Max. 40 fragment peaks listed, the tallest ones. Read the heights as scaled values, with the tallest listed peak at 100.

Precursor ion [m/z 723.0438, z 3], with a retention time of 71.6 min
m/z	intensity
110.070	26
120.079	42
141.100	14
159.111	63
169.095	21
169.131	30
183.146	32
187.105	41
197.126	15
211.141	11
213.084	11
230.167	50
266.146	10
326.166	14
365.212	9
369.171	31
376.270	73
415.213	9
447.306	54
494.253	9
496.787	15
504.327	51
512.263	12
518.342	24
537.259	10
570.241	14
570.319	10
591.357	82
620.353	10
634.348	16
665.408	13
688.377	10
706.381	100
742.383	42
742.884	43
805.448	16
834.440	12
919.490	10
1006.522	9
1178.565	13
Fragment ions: 376.270 y1 +K(+229.16), 447.306 y2 +A, 504.327 y3 +G, 591.357 y4 +S, 706.381 y5 +D, 805.448 y6 +V, 919.490 y7 +N, 1006.522 y8 +S, 1178.565 y10 +GD, 187.105 b2 +SV, 415.213 b4 +ID, 512.263 b5 +P, 688.377 y5-H2O, 169.095 b2-H2O, 494.253 b5-H2O, 159.111 a2, 169.131 internal PV-CO, 183.146 internal PI-CO, 197.126 internal PV, 211.141 internal PI, 213.084 internal DP, 266.146 internal PAP, 326.166 internal IDP, 365.212 internal PAPV, 369.171 internal PVGD, 537.259 internal PAPVGD, 570.241 internal PVGDSN, 230.167 cleaved tag
Top hit: SVIDPIPAPVGDSNVDSGAK(+229.16)
Probability: 0.99
Chemical formula: C91[13C]4H156N23[15N]O33 | Intensity explained: 75% | Cleavages seen: 12 of 19 | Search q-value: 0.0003 | Protein: Serine/threonine-protein kinase PAK 2 (Pak2, Q8CIN4) | Residues: 197-216 | Stretches of unproven order: S1-V2, I3-D4, I6-V10, G11-D12

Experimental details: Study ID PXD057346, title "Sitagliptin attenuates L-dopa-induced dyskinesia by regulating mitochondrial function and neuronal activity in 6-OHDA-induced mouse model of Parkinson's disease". The sample is from Mus musculus. Striatal proteins digested on S-Trap with trypsin/LysC, TMT 11-plex labelled, pooled, high-pH reversed-phase fractionated into 24 fractions; nanoLC on C18 with Orbitrap Exploris 240 plus FAIMS Pro (CV -45/-60), HCD MS/MS. Sample details: run type: fraction series; material: striatum; mixed conditions: vehicle + L-dopa and sitagliptin + L-dopa; fraction: fraction 01. The proteins underwent trypsin digestion. Fragmentation by HCD; spectra measured on Orbitrap Exploris 240.